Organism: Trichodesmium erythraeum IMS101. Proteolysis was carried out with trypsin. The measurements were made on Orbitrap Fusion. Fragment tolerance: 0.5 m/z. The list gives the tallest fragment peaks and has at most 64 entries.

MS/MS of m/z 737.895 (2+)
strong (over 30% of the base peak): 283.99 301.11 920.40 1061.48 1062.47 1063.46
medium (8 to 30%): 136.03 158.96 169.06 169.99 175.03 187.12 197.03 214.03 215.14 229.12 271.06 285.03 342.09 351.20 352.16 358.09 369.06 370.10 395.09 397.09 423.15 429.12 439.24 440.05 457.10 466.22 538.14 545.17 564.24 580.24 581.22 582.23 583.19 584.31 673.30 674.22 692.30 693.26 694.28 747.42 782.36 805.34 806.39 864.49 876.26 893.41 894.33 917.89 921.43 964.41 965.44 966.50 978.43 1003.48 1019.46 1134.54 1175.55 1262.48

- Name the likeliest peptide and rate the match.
  #1 WNLPASIINAYGR, near certain, 99%

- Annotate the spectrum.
  136.03 = immonium Y, 175.03 = y1, 214.03 = y2-H2O, 283.99 = b2-NH3, 301.11 = b2, 395.09 = y3, 397.09 = b3-NH3, 466.22 = y4, 564.24 = b5-H2O, 580.24 = y5, 582.23 = b5, 693.26 = y6, 694.28 = y6 13C, 782.36 = b7, 806.39 = y7, 893.41 = y8, 964.41 = y9, 965.44 = y9 13C, 1061.48 = y10

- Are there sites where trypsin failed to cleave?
  No missed sites.

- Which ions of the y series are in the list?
  y1, y3, y4, y5, y6, y7, y8, y9 and y10.

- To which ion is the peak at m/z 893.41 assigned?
  The identity of the m/z 893.41 peak is y8: the last 8 residues (SIINAYGR), charge 1+.